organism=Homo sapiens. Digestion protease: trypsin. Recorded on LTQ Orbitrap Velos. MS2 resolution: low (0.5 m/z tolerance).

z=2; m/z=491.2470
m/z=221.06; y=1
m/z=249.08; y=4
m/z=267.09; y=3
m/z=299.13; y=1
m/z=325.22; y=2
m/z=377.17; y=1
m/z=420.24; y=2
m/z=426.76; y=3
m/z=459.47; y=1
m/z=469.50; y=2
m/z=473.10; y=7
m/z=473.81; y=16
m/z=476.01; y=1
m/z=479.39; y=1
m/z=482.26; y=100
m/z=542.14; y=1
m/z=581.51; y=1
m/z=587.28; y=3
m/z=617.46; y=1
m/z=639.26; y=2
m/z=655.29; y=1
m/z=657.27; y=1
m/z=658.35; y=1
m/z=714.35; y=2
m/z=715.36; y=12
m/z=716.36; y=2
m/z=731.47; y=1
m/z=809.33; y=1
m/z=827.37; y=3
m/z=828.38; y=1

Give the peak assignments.
* 325.22 = y(3) +AVK(+8.01)
* 587.28 = y(5) +FD
* 715.36 = y(7) +GA
* 426.76 = y(8)++ +H
* 267.09 = b(2) +EH
* 827.37 = b(8)
* 249.08 = b(2)-H2O
* 482.26 = prec-H2O++
* 716.36 = y(7) 13C
* 828.38 = b(8) 13C

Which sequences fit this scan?
EHGAFDAVK(+8.01)
Match confidence: very strong

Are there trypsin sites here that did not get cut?
Count: 0.

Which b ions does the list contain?
b2 and b8.

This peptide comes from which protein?
C-1-tetrahydrofolate synthase, cytoplasmic (MTHFD1, P11586), residues 776 to 784.